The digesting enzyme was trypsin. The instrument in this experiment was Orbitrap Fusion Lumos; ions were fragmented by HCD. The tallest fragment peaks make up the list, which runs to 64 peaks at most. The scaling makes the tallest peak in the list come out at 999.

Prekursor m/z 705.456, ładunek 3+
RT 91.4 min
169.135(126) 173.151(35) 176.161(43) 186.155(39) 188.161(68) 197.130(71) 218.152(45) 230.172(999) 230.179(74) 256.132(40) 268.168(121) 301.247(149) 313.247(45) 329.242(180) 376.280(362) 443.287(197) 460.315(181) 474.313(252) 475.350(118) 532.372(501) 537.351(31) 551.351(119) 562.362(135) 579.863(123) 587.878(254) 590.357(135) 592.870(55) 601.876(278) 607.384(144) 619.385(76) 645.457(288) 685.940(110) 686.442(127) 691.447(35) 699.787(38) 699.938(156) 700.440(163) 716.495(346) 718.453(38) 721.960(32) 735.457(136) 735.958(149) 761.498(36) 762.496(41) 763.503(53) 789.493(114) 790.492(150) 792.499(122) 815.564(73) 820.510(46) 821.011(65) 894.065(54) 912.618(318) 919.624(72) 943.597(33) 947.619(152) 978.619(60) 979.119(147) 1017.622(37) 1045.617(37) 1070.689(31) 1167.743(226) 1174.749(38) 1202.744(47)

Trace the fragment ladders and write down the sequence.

The 3+ precursor at m/z 705.456 corresponds to a neutral mass of 2113.346 Da.

The y-ion series, read from the C-terminus, with a start of 19.018 (water plus a proton):
y1 376.280: +357.262 = K(+229.16)
y2 475.350: +99.070 = V
y3 532.372: +57.022 = G
y4 645.457: +113.085 = L/I
y5 716.495: +71.038 = A
y6 815.564: +99.069 = V
y7 912.618: +97.054 = P
y9 1070.689: +158.071 = a gap that could be A + S, or G + T
y10 1167.743: +97.054 = P
Remaining mass between the last y ion and MH+: 946.61 = a gap (residues unknown)

b series (read from the N-terminus; start 1.007, a proton):
b1 329.242: +328.235 = V with the terminal +229.16
b2 443.287: +114.045 = N
b3 590.357: +147.070 = F
b4 947.619: +357.262 = K(+229.16)
b ion 1202.744: +255.125 = a gap (residues unknown)

Partial sequence: (tmt)-VNFK(tmt)P(158.071 Da)PVALGVK(tmt). I and L are not distinguished.

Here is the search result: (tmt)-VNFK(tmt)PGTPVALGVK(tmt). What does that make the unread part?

GT weighs 158.069, for the gap of 158.071.
Peptide mass: 2113.323 Da (calculated).

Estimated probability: 0.99
What each peak is: 169.135 internal PV-CO | 197.130 internal PV | 230.172 whole tag | 256.132 internal PGT | 268.168 internal PVA | 301.247 a(1) | 329.242 b(1) | 376.280 y(1) | 443.287 b(2) | 474.313 b(4)++ | 475.350 y(2) | 532.372 y(3) | 551.351 b(6)++ | 562.362 a(3) | 590.357 b(3) | 592.870 b(7)-H2O++ | 601.876 b(7)++ | 619.385 internal NFK(tmt) | 645.457 y(4) | 699.787 prec-NH3+++ | 699.938 b(9)++ | 700.440 b(9)++ 13C | 716.495 y(5) | 735.457 b(10)++ | 735.958 b(10)++ 13C | 815.564 y(6) | 820.510 b(12)++ | 821.011 b(12)++ 13C | 912.618 y(7) | 919.624 a(4) | 947.619 b(4) | 1070.689 y(9) | 1167.743 y(10) | 1174.749 a(7) | 1202.744 b(7)